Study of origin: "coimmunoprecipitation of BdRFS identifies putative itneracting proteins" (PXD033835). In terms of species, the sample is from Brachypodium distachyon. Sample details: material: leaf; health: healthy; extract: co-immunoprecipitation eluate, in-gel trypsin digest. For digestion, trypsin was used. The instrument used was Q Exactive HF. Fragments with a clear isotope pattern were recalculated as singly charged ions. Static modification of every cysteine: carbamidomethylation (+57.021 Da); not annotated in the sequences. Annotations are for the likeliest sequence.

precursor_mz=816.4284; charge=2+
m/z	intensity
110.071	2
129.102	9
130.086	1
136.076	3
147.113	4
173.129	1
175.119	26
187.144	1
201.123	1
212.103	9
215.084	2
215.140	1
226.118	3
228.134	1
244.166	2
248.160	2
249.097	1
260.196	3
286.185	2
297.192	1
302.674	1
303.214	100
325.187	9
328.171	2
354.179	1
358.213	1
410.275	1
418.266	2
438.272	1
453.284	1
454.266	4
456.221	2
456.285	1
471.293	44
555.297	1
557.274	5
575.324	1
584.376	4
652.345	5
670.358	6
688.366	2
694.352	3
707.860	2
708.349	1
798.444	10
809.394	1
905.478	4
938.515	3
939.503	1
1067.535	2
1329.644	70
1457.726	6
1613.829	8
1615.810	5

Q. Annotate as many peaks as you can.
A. y1 (175.119) | y2 (303.214) | y5 (694.352) | b2 (201.123) | b8 (938.515) | b11 (1329.644) | b12 (1457.726) | y2-NH3 (286.185) | y11-NH3++ (707.860) | a2 (173.129) | PQ internal (226.118) | PQQ internal (354.179)

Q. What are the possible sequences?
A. LSPQQLRDEFDKR, very high, 99%

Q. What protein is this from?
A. sulfate adenylyltransferase (BRADI_5g01950v3, I1IVU3), residues 245 to 257.

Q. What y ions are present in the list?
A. y1, y2 and y5.

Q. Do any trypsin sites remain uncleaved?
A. 2 found, after R7 and K12.